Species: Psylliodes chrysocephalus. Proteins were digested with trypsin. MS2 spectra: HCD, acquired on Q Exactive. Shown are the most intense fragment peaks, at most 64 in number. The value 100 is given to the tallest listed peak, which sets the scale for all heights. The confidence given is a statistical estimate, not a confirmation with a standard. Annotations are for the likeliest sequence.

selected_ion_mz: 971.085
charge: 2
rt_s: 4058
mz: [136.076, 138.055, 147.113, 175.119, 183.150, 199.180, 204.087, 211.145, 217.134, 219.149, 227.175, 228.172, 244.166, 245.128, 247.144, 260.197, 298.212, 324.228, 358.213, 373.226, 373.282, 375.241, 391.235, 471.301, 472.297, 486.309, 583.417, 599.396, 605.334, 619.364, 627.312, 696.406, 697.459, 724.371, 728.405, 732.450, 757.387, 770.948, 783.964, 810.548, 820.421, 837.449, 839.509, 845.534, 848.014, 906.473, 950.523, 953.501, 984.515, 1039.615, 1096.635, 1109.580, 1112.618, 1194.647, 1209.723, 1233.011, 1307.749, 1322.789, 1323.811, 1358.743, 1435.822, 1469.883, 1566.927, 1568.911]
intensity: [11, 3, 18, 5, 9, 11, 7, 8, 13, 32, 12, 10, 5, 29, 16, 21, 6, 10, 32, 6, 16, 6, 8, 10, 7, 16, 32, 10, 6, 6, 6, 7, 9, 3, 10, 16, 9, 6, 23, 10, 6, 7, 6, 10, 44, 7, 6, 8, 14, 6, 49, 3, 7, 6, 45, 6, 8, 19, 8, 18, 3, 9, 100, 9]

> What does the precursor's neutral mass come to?
1940.155 Da, obtained as 2 × (m/z − 1.00728).

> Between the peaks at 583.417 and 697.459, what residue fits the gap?
Delta = 114.042; match: asparagine (N) (residue mass 114.043).

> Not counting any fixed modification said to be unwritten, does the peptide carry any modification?
The answer is no.

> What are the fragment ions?
147.113  y1 +K
260.197  y2 +I
373.282  y3 +I
583.417  y5 +PI
697.459  y6 +N
810.548  y7 +L
1039.615  y9 +ND
1096.635  y10 +G
1209.723  y11 +I
1322.789  y12 +I
1469.883  y13 +F
1566.927  y14 +P
783.964  y14²⁺
848.014  y15²⁺ +K
247.144  b2 +FV
375.241  b3 +K
472.297  b4 +P
619.364  b5 +F
732.450  b6 +I
845.534  b7 +I
1358.743  b12
728.405  b13²⁺ +P
1568.911  b14 +I
839.509  y15-NH3²⁺
358.213  b3-NH3
219.149  a2
183.150  PI-CO internal
199.180  II-CO internal
211.145  PI internal
217.134  PF-CO internal
227.175  II internal
228.172  VK internal
245.128  PF internal
324.228  PII internal
373.226  KPF internal
486.309  KPFI internal

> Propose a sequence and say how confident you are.
FVKPFIIGNDLNPIIIK (very high)

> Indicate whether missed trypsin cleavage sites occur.
Missed sites: 0.

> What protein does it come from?
non-specific serine/threonine protein kinase (PSYICH_LOCUS4557, A0A9P0CR31), residues 2265 to 2281.

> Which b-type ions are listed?
b2, b3, b4, b5, b6, b7, b12, b13 and b14.

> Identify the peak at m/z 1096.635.
m/z 1096.635 = y10; the last 10 residues (GNDLNPIIIK), charge 1+.